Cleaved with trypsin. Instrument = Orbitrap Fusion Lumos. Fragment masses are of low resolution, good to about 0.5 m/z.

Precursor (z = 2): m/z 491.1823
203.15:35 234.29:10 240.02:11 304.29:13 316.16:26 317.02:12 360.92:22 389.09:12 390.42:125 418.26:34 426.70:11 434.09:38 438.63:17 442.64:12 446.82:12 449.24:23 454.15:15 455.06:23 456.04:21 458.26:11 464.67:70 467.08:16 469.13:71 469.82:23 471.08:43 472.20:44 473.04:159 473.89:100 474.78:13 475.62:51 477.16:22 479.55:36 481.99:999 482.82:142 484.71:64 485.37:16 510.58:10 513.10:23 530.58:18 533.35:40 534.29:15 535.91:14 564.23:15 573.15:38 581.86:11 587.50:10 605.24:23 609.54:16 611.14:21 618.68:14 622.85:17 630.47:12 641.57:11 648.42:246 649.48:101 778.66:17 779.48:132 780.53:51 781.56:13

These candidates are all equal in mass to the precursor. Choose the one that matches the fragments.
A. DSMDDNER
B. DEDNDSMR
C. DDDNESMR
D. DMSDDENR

Answer A: DSMDDNER. A count of matched b and y ions gives 10 for A, 2 for B, 1 for C and 6 for D.

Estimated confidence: 99%
Marked peaks:
203.15	b2+
316.16	b3-H2O+
390.42	y6++
418.26	y3+
449.24	b4+
481.99	precursor-H2O++
533.35	y4+
534.29	y4+ M+1
648.42	y5+
649.48	y5+ M+1
779.48	y6+
780.53	y6+ M+1